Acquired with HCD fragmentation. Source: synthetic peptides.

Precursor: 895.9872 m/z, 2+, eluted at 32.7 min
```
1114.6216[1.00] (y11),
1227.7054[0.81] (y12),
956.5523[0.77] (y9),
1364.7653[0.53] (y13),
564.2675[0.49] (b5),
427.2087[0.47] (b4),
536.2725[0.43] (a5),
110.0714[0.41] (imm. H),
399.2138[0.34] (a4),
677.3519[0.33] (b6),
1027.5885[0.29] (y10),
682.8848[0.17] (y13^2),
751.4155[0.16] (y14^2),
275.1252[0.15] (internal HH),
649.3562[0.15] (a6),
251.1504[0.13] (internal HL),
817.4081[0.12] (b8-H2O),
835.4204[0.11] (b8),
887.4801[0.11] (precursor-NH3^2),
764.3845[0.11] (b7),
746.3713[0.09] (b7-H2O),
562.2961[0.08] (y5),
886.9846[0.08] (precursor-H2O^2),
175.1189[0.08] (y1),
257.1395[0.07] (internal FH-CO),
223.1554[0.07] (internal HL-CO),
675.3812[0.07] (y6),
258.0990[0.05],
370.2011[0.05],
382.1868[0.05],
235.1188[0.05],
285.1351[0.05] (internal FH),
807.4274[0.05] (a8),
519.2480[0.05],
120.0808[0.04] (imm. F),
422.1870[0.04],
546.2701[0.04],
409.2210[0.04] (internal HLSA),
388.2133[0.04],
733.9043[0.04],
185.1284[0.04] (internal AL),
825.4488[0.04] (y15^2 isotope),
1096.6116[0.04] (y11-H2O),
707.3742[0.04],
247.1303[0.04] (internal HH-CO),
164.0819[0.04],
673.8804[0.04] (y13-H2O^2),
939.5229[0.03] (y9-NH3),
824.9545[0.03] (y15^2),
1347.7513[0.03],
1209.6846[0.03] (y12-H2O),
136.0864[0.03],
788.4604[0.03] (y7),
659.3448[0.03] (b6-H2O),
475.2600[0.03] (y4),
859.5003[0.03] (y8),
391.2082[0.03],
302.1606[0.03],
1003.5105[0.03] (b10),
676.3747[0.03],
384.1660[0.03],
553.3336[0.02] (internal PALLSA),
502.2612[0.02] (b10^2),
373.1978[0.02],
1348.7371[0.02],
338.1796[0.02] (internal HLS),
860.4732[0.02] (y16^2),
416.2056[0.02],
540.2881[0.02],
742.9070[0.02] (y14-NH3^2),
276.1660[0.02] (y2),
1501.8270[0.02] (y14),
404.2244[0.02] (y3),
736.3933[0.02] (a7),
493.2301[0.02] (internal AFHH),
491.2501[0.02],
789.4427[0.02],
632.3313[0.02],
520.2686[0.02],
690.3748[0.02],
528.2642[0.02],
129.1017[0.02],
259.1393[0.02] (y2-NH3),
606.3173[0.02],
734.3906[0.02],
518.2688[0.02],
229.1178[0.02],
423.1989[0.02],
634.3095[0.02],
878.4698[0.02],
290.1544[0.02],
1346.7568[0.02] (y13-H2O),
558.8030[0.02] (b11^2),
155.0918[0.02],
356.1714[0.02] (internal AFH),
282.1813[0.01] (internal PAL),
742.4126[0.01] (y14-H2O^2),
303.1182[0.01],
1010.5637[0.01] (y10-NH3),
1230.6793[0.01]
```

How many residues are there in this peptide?
It has 17 residues.

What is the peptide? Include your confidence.
AAFHHLSAPALLSAQTR
Reliability: 99%
Other contenders: none in contention

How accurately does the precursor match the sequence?
Since the calculated m/z is 895.9867, the error works out to +0.6 ppm.

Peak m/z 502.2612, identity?
For m/z 502.2612, the assignment is b10^2: the first 10 residues (AAFHHLSAPA), charge 2+.

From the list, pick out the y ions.
y1, y2, y3, y4, y5, y6, y7, y8, y9, y10, y11, y12, y13, y14, y15 and y16.

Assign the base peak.
m/z 1114.6216 corresponds to y11, i.e. the last 11 residues (SAPALLSAQTR), charge 1+.